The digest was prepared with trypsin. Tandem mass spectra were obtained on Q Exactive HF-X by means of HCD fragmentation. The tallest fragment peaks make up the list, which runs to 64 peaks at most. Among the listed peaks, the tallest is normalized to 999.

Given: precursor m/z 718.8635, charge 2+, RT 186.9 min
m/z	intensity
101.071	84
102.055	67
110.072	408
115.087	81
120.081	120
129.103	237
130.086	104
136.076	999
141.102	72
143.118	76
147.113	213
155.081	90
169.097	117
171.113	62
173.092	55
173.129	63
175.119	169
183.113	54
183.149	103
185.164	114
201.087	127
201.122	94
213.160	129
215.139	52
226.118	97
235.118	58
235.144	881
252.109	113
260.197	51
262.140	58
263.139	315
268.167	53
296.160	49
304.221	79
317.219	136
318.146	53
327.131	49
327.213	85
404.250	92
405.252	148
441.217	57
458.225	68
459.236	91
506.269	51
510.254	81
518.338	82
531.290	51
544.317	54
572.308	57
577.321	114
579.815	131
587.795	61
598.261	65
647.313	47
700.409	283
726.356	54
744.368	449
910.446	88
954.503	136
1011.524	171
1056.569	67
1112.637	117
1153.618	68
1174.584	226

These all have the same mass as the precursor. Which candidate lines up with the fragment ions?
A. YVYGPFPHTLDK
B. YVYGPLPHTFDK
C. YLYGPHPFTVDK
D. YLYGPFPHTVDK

Chosen: B (YVYGPLPHTFDK).

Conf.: 0.99
Fragment matches:
110.072  H immonium
120.081  F immonium
129.103  y1-H2O
130.086  y1-NH3
136.076  Y immonium
147.113  y1
155.081  int. GP
235.118  int. PH
235.144  a2
262.140  y2
263.139  b2
268.167  int. GPL
318.146  int. YGP
506.269  y9++
510.254  y4
587.795  y10++
598.261  int. PHTFD
647.313  y5
726.356  y6-H2O
744.368  y6
954.503  y8
1011.524  y9
1174.584  y10